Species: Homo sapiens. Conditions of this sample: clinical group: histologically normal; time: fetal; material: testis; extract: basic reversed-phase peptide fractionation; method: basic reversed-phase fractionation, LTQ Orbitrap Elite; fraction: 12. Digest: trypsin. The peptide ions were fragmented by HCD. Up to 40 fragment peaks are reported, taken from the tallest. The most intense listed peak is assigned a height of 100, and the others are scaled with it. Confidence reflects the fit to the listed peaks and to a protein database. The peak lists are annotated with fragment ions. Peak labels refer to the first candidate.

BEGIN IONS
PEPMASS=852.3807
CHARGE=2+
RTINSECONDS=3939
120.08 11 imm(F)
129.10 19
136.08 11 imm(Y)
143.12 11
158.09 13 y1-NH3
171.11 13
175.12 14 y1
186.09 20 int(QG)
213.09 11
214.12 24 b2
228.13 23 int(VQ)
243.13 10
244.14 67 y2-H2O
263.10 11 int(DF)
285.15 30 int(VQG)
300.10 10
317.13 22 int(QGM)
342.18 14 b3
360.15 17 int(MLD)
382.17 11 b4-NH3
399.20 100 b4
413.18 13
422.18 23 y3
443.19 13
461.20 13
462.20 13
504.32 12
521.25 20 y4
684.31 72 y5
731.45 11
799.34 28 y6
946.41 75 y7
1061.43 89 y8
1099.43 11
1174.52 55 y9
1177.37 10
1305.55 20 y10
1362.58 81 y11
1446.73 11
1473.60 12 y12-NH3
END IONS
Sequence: [Carbamyl]-AVQGMLDFDYVC[Carbamidomethyl]SR (almost certain, 99%)
Elemental formula: C72H110N20O24S2; Calculated mass: 1702.7443 Da; Error: +1.5 ppm; Protein: ATP-citrate synthase (ACLY, P53396); Residues the ladder does not order: A1-V2, C12-S13